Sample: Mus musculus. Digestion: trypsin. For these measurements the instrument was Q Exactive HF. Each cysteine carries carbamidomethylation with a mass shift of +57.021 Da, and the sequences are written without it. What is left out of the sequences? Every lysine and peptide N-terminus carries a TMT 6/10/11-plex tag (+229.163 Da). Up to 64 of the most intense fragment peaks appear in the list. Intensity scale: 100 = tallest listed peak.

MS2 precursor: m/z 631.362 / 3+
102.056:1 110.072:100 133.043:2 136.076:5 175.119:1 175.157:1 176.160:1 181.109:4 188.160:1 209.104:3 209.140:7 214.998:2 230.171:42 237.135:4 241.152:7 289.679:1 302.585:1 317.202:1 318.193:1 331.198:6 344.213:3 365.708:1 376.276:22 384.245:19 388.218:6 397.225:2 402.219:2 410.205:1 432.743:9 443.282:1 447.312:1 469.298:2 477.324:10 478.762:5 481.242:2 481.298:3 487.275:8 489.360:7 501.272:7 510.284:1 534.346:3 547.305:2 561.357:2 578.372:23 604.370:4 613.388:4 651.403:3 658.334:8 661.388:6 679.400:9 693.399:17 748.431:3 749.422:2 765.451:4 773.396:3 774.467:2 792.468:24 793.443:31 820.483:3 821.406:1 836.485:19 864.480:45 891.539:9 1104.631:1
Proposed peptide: PGPPTNAHVVDTTK (confident, 99%)
Modified residues: only the fixed ones
Calculated monoisotopic mass: 1891.0569 Da
Explained intensity: 78%
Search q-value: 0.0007
Taxon: Mus musculus
Residues the ladder does not order: P1-G2, P4-T5
What each peak is:
mz,ion
110.072,immonium H
181.109,int. AH-CO
209.104,int. AH
209.140,int. HV-CO
230.171,tag ion
237.135,int. HV
376.276,y1+
384.245,b2+
410.205,int. PPTN
477.324,y2+
481.242,int. PPTNA
481.298,b3+
501.272,b8++
578.372,y3+
651.403,a5+
661.388,b5-H2O+
679.400,b5+
693.399,y4+
765.451,a6+
792.468,y5+
793.443,b6+
836.485,a7+
864.480,b7+
891.539,y6+